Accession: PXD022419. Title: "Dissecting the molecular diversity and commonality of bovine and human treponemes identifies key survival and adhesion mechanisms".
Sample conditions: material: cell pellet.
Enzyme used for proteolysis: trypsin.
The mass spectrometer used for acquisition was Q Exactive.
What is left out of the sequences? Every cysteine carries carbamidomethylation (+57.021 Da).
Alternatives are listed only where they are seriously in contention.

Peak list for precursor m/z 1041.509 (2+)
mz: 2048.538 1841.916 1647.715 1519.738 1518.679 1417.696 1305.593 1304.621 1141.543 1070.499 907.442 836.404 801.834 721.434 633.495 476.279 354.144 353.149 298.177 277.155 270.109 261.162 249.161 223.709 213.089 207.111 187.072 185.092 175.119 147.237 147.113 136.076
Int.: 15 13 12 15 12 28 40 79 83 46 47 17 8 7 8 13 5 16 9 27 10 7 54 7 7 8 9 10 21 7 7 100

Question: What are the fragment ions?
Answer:
y1+ +R 175.119
y4+ +TIS 476.279
y8+ 836.404
y9+ +A 907.442
y10+ +Y 1070.499
y11+ +A 1141.543
y12+ +Y 1304.621
y13+ +L 1417.696
b2+ +YL 277.155
a2+ 249.161
int(GE) 187.072
Imm-Y 136.076

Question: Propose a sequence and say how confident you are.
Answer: {"YLGETTLYAYASSGETISR": "99%"}

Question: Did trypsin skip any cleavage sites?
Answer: No missed cleavages.

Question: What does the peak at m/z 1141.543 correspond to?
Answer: The ion observed at m/z 1141.543 is y11+. It represents the last 11 residues (AYASSGETISR), charge 1+.